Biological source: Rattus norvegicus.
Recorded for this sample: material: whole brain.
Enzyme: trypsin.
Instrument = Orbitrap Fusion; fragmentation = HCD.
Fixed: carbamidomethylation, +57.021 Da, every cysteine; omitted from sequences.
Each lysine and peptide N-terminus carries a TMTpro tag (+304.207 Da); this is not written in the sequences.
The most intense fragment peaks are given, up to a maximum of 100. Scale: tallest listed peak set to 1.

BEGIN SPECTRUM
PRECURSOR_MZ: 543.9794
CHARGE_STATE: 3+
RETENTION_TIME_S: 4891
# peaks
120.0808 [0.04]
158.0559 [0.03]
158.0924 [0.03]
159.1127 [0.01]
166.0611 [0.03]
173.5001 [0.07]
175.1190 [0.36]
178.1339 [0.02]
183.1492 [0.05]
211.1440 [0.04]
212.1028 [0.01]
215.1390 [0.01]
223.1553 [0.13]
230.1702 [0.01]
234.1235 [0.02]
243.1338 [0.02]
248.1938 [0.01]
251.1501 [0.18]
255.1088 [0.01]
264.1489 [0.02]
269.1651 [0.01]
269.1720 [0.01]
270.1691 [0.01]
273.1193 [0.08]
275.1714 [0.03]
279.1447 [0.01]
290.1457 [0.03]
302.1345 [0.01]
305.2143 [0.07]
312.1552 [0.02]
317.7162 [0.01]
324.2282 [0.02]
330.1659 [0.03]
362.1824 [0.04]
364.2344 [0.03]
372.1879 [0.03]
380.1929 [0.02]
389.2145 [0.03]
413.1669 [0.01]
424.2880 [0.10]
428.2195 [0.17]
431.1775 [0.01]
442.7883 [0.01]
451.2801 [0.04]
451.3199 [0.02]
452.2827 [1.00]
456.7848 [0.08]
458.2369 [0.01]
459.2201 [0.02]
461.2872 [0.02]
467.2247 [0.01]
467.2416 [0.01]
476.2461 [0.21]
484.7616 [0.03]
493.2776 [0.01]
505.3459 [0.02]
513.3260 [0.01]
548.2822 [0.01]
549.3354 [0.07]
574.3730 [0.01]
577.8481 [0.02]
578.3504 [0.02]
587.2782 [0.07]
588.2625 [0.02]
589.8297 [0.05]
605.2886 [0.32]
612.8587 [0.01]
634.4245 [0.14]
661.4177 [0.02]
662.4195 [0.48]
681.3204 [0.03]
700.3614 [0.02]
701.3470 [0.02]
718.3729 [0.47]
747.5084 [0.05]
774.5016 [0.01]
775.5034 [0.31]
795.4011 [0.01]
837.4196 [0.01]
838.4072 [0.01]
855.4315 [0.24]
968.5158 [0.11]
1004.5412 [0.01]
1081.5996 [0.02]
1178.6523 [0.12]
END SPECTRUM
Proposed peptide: FPILHLESVDR (99%)
Modifications: only the fixed ones; Elemental formula: C69[13C]7H121N17[15N]2O20; Precursor error: -2.9 ppm; Share of listed intensity explained: 91%; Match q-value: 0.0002; Protein: Myosin-9 (Myh9, A0A8J8XU90); Observed mass: 1628.916 Da
Peak annotations: 120.0808 = imm(F) | 158.0924 = y1-NH3+ | 175.1190 = y1+ | 183.1492 = internal PI-CO | 211.1440 = internal PI | 215.1390 = internal LE-CO | 223.1553 = internal LH-CO | 243.1338 = internal LE | 251.1501 = internal LH | 273.1193 = y2-NH3+ | 290.1457 = y2+ | 302.1345 = internal SVD | 305.2143 = intact tag | 312.1552 = internal LES-H2O | 324.2282 = internal PIL | 330.1659 = internal LES | 362.1824 = internal HLE-H2O | 364.2344 = internal ILH | 372.1879 = y3-NH3+ | 380.1929 = internal HLE | 389.2145 = y3+ | 424.2880 = a1+ | 428.2195 = y7++ | 431.1775 = internal ESVD | 452.2827 = b1+ | 456.7848 = b5++ | 458.2369 = y4-H2O+ | 459.2201 = y4-NH3+ | 461.2872 = internal PILH | 467.2247 = internal HLES | 476.2461 = y4+ | 484.7616 = y8++ | 493.2776 = internal LHLE | 513.3260 = b6++ | 549.3354 = b2+ | 574.3730 = internal PILHL | 577.8481 = b7++ | 578.3504 = b7++ M+1 | 587.2782 = y5-H2O+ | 588.2625 = y5-NH3+ | 589.8297 = y10++ | 605.2886 = y5+ | 634.4245 = a3+ | 662.4195 = b3+ | 700.3614 = y6-H2O+ | 701.3470 = y6-NH3+ | 718.3729 = y6+ | 747.5084 = a4+ | 775.5034 = b4+ | 837.4196 = y7-H2O+ | 838.4072 = y7-NH3+ | 855.4315 = y7+ | 968.5158 = y8+ | 1081.5996 = y9+ | 1178.6523 = y10+